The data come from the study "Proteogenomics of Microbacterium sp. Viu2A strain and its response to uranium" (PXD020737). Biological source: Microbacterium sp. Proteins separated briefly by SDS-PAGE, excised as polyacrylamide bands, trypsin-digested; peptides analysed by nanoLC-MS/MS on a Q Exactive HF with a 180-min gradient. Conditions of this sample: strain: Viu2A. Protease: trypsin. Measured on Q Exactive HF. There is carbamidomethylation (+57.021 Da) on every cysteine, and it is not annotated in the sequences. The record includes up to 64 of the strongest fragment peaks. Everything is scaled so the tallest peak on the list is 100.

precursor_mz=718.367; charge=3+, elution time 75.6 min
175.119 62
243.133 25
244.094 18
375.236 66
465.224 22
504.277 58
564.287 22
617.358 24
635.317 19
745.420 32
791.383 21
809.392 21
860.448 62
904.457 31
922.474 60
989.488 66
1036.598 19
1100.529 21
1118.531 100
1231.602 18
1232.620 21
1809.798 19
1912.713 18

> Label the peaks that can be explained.
175.119,y1
243.133,int LE
244.094,int DQ
375.236,y3
465.224,b5
504.277,y4
564.287,b6
617.358,y5
635.317,b7
745.420,y6
791.383,b9-H2O
809.392,b9
860.448,y7
904.457,b10-H2O
922.474,b10
989.488,y8
1100.529,y9-H2O
1118.531,y9
1231.602,y10

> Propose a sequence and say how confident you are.
AQGHAVASSLLEEDQLETVR - 0.99